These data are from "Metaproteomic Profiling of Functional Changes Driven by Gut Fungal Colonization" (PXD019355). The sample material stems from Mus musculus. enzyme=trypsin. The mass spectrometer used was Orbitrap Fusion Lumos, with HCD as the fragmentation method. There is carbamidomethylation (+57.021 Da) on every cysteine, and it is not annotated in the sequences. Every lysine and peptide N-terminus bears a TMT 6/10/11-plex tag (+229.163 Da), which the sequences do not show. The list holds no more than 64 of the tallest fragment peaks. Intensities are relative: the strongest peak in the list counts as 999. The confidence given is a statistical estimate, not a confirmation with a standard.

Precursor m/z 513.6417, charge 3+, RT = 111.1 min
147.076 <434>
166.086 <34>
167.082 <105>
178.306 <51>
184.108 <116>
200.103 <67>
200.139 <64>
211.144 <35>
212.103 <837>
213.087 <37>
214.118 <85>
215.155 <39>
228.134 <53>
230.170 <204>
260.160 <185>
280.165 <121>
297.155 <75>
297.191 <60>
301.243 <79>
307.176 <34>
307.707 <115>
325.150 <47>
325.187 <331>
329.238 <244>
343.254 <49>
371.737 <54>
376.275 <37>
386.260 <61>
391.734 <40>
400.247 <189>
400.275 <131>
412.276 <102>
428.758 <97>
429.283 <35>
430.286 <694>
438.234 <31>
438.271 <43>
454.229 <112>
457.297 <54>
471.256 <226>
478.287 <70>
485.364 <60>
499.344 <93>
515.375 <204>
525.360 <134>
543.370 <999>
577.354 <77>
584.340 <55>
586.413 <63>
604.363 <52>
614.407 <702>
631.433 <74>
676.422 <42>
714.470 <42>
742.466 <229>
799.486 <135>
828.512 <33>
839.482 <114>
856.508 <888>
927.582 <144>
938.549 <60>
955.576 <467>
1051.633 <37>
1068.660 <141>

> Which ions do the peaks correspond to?
y1 147.076
y2 260.160
y4 471.256
y5 584.340
b1 329.238
b2 430.286
b3 543.370
b4 614.407
b5 742.466
b6 799.486
b7 856.508
b8 955.576
b9 1068.660
y4-NH3 454.229
b2-H2O 412.276
b3-H2O 525.360
b7-NH3 839.482
b8-NH3 938.549
b9-NH3 1051.633
a1 301.243
a3 515.375
a4 586.413
a5 714.470
a7 828.512
a8 927.582
internal-PN-CO 184.108
internal-AQ 200.103
internal-NI-CO 200.139
internal-LP 211.144
internal-PN 212.103
internal-GGV 214.118
internal-NI 228.134
internal-LPN 325.187
internal-LPNI 438.271
tag ion 230.170

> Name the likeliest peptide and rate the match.
VTIAQGGVLPNIQ (prob. 0.99)